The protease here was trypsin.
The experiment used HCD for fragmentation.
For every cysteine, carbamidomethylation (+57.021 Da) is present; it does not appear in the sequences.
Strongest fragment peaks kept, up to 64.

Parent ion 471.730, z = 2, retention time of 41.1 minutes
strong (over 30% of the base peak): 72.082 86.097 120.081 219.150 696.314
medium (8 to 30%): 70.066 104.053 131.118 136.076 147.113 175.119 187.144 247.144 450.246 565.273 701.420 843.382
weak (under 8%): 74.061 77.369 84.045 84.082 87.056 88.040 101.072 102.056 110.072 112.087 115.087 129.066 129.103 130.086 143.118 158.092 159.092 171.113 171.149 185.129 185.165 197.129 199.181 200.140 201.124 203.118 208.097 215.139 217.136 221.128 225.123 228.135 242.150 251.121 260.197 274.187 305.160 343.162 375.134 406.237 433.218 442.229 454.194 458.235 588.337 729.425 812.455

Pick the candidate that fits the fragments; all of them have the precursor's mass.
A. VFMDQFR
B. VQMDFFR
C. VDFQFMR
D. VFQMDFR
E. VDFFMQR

A: VFMDQFR.

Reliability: 99%
Explained peaks: immonium V at 72.082, immonium F at 120.081, y5 at 696.314, a2 at 219.150, y3 at 450.246, y4 at 565.273, y6 at 843.382, y1 at 175.119, b2 at 247.144, immonium M at 104.053, immonium Q at 101.072, immonium Q-NH3 at 84.045, y1-NH3 at 158.092, y3-NH3 at 433.218, immonium D at 88.040, int MDQ at 375.134, y2-NH3 at 305.160, immonium R-NH3 at 112.087